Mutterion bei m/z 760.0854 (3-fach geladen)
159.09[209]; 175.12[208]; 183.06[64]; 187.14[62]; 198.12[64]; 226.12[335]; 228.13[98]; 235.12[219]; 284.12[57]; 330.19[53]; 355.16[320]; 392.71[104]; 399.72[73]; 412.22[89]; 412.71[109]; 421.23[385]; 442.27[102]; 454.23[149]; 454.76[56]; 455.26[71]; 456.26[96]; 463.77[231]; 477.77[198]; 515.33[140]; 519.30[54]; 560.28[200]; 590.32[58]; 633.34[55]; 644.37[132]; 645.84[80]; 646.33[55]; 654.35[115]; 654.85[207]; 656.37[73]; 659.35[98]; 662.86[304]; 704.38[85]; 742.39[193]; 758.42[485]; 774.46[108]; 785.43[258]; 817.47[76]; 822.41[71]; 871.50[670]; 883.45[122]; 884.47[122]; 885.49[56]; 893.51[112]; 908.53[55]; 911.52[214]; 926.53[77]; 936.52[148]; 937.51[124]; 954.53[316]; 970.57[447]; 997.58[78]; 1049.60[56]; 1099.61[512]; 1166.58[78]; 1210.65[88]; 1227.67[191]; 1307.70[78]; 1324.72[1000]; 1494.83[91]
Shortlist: {"HPIK(carb)HQGLPQEVLNENLLR": "fairly confident, 90%"}
PTMs: carbamylation on K4 | Formula: C100H164N32O29 | Theoretical neutral mass: 2277.2342 Da | Mass error: +0.1 ppm | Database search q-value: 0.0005 | Source protein: Alpha-S1-casein (CSN1S1, P02662) | Residues: 19-37 | Organism: Bos taurus
Peak labels: y11 1324.72 | y7 871.50 | y9 1099.61 | y6 758.42 | y8 970.57 | b7^2 421.23 | int. PQ 226.12 | int. PQE 355.16 | b8 954.53 | y11^2 662.86 | b2 235.12 | y1 175.12 | b11^2 654.85 | b8^2 477.77 | y10 1227.67 | int. PQEV 454.23 | b8-H2O 936.52 | y4 515.33 | y5 644.37 | y11-NH3^2 654.35 | b7-NH3^2 412.71 | b6^2 392.71 | int. LN 228.13 | y13 1494.83 | b7-H2O^2 412.22 | y10-NH3 1210.65 | b12^2 704.38 | b11-H2O^2 645.84 | y11-NH3 1307.70 | a8 926.53 | b5 656.37 | int. PQ-CO 198.12 | b10^2 590.32 | b11-NH3^2 646.33 | b4 519.30 | b3-H2O 330.19

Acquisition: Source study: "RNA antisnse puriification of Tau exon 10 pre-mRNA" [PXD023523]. The sample was prepared from Homo sapiens. Sample details: strain: SH-SY5Y; material: cells; genotype: stably expressing Tau minigene; treatment: GAPDH mRNA probe pull-down (control); extract: RNA antisense purification after UV crosslinking. Peptides were generated by digestion with trypsin. Measured on Q Exactive HF (HCD).